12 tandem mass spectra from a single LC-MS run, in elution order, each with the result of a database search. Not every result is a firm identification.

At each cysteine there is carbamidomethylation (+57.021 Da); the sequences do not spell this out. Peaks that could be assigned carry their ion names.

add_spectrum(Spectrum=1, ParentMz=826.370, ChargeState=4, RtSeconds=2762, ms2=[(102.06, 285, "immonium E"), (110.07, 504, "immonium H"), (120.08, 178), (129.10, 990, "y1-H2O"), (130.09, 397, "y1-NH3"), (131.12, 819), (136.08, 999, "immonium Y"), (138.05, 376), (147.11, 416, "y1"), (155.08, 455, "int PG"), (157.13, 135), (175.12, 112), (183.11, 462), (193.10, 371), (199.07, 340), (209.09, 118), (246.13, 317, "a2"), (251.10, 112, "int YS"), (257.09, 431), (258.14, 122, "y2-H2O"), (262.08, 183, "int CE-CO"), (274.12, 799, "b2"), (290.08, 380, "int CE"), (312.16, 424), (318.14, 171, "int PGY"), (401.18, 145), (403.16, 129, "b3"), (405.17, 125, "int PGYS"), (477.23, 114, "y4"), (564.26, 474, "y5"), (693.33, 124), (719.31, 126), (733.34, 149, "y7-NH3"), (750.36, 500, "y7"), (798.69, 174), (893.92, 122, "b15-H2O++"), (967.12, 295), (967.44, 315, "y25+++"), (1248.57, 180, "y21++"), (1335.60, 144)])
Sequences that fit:
* ICEPGYSPTYKQDKHYGYN[Deamidated]SYSVSNSEK (confidence 45%)
* ICEPGYSPTYKQ[Deamidated]DKHYGYNSYSVSNSEK (confidence 40%)

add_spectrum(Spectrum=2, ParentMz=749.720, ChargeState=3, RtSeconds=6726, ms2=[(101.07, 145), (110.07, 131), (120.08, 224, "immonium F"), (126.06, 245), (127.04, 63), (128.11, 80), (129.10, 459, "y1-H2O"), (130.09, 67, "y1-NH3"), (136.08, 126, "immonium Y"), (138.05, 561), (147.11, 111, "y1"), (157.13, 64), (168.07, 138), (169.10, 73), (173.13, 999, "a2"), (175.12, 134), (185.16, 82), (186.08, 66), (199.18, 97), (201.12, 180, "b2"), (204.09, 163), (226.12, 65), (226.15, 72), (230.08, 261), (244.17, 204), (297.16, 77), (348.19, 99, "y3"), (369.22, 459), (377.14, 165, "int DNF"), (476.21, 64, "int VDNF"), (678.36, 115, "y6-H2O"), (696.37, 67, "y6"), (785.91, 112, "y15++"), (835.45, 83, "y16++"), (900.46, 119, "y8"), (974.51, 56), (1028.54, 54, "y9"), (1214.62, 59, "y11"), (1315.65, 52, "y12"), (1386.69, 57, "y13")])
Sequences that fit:
* TVDNFVALATGEKGFGYKNSK via the M+1 peak (confidence 90%)

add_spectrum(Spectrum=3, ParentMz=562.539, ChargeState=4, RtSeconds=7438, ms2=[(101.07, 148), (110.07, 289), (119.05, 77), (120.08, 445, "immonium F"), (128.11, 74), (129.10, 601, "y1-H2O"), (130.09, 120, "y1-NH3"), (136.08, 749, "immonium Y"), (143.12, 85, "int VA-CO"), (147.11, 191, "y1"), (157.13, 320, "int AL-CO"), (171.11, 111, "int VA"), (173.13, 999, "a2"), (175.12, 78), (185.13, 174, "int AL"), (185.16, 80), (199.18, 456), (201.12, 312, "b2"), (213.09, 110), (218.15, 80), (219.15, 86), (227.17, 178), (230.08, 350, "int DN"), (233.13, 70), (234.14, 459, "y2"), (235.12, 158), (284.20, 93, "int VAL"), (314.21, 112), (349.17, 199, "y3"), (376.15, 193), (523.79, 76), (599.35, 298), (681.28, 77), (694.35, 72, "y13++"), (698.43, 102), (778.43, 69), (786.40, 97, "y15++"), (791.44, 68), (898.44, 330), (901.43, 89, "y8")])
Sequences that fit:
* TVDNFVALATGEKGFGYKN[Deamidated]SK (confidence 90%)

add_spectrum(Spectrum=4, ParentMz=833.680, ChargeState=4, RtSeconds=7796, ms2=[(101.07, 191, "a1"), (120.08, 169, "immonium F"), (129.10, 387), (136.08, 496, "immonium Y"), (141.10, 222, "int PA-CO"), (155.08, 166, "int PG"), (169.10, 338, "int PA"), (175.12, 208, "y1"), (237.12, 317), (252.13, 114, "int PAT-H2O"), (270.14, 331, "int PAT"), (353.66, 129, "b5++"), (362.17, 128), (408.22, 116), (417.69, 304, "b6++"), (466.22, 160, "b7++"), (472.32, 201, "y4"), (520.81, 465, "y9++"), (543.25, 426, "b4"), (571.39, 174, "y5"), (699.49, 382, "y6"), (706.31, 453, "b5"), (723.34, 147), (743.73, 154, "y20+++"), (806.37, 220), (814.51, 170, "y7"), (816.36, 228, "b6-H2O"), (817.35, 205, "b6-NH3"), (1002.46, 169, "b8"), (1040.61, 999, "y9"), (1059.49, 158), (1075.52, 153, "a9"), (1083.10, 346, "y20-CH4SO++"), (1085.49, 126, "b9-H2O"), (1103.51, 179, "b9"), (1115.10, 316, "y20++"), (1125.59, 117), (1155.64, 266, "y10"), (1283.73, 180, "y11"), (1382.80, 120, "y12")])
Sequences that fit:
* QREEYQPATPGLGM[Oxidation]FVEVKDPEDKVILAR (confidence 99%)

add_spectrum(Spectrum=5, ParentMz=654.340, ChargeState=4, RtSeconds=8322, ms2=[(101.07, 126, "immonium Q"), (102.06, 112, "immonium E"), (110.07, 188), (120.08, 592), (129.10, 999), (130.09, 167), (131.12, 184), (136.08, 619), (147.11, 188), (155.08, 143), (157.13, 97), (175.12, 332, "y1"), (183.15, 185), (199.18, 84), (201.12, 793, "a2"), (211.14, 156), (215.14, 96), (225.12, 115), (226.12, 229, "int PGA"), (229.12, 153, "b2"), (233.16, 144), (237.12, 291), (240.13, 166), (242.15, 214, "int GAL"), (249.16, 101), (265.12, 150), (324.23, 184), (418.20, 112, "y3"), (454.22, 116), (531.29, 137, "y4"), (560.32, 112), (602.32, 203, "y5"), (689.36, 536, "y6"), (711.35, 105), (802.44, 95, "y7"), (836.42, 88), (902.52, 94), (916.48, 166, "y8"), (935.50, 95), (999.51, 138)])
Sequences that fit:
* DLPGALDEKELIEKM[Oxidation]NLSAIQDR (confidence 90%)

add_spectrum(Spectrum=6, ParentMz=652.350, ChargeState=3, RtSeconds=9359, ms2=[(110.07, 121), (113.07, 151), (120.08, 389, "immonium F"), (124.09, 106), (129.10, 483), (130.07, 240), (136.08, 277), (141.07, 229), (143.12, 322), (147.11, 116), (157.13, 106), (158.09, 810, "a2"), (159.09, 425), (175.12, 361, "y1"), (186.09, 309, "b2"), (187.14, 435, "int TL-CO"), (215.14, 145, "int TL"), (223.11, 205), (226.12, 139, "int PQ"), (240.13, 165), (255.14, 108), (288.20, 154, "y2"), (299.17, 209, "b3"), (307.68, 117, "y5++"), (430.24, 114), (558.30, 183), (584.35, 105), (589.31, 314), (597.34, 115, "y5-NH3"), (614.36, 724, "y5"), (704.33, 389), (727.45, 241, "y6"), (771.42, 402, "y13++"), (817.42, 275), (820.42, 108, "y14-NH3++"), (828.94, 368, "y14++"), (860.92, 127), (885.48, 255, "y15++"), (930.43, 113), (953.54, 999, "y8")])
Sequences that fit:
* NALN[Deamidated]GIRFDPEIPQTLR (confidence 99%)

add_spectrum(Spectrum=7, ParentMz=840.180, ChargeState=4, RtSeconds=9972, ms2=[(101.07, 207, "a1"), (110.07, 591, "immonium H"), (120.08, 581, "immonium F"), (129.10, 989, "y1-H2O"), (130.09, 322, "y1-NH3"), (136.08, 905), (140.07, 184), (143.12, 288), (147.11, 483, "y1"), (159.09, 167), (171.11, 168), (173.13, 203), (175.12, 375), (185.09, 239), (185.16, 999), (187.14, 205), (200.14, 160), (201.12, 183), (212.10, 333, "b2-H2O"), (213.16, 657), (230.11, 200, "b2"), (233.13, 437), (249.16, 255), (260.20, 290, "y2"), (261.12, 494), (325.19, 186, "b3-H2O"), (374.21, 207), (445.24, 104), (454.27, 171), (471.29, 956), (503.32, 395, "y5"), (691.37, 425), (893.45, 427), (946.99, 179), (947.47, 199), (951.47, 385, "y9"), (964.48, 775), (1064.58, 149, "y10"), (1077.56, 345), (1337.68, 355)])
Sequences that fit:
* QTIGNSCGTIGLIHAVANNQDKLGFEDGSVLK via the M+1 peak (confidence 60%)

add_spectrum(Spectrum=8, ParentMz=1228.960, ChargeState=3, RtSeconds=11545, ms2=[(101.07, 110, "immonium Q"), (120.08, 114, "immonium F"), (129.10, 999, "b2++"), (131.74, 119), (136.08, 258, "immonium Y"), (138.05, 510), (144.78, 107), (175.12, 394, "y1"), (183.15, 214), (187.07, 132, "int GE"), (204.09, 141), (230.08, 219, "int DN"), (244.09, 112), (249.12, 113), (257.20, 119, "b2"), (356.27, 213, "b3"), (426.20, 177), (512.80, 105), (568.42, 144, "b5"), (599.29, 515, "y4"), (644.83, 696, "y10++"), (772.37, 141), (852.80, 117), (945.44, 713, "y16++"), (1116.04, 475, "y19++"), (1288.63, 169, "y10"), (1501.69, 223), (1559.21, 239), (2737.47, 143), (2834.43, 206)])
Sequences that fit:
* KKVVLDGEEVQIDILDTAGQEDYAAIRDNYFR via the M+1 peak (confidence 85%)
* KKVVLDGEEVQ[Deamidated]IDILDTAGQEDYAAIRDNYFR (confidence 5%)

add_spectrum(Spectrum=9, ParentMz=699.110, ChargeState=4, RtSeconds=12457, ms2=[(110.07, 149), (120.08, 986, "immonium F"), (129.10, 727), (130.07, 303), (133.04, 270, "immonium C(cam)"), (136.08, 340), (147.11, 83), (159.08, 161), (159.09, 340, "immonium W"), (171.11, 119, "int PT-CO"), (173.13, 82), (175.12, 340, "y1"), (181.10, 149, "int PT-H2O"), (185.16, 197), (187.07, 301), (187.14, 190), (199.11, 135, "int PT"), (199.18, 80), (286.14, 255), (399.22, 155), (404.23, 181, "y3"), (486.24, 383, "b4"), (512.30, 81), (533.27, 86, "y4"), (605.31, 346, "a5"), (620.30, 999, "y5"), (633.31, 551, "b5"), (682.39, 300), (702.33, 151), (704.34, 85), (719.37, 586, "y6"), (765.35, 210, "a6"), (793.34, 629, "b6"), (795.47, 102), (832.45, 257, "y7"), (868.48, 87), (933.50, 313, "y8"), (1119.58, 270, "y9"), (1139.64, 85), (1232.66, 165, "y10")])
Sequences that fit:
* RNQSFCPTVNLDKLWTLVSEQTR via the M+1 peak (confidence 90%)

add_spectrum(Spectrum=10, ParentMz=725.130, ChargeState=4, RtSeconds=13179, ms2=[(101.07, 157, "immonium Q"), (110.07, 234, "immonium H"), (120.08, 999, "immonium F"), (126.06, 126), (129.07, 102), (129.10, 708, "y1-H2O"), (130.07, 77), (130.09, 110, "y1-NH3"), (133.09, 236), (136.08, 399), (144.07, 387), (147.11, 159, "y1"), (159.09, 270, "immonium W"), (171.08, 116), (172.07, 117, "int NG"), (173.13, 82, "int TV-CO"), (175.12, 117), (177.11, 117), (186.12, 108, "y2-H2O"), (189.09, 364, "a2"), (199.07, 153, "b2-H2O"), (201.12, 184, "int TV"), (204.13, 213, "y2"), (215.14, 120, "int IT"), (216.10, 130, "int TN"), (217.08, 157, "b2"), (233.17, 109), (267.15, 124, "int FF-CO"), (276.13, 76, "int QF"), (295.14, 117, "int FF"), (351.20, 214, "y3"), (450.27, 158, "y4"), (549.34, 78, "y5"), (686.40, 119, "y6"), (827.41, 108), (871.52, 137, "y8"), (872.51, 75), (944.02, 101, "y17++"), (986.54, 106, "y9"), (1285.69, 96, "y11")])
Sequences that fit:
* DTNGSQFFITTVKTAWLDGKHVVFGK via the M+1 peak (confidence 65%)
* DTN[Deamidated]GSQFFITTVKTAWLDGKHVVFGK (confidence 20%)

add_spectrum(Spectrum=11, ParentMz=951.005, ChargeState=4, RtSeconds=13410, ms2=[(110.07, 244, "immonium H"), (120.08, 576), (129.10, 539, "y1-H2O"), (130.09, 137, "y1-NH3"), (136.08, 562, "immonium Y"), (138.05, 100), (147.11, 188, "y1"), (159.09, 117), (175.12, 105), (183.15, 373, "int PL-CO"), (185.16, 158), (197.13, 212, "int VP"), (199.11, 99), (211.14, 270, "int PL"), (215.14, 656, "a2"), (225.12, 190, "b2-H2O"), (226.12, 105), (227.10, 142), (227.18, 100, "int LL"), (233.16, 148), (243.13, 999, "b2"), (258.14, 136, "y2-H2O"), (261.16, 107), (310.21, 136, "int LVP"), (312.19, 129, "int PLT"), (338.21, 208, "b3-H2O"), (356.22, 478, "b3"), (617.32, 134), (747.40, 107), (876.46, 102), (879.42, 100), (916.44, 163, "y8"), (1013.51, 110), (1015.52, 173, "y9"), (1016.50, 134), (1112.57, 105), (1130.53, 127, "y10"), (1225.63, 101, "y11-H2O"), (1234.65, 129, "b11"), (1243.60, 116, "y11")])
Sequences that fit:
* ELLVPLTSSMYVPGKLHDVEHVLIDVGTGYYVEK (confidence 60%)

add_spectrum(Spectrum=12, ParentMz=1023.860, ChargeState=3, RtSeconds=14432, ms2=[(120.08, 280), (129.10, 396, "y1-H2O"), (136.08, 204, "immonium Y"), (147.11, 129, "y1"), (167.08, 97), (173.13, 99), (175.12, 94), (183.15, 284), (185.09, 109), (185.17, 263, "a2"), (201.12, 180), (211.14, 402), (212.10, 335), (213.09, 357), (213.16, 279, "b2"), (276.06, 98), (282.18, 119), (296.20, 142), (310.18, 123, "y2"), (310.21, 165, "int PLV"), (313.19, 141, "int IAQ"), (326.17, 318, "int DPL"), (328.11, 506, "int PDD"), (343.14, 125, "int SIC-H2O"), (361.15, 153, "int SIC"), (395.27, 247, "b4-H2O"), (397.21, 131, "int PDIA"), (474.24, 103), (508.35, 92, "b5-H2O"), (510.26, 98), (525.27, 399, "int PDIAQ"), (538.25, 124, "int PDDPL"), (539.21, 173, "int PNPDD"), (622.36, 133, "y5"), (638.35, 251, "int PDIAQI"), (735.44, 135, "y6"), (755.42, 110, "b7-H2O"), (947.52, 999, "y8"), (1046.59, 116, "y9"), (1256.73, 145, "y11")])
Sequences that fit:
* VLLSICSLLCDPNPDDPLVPDIAQIYK via the M+1 peak (confidence 80%)
* VLLSICSLLCDPN[Deamidated]PDDPLVPDIAQIYK (confidence 10%)

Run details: Source organism: Homo sapiens. The study profiles proteomes of primary human endothelial cells and fibroblasts activated with interleukin 1-beta, fractionated into secreted, cytoplasmic and nuclear proteins, to define cell type-specific inflammatory signatures. This dataset holds the cytoplasmic fraction of untreated (control) normal human dermal fibroblasts, with biological and technical replicates. The proteins were cleaved with trypsin. Method used for fragmentation: HCD.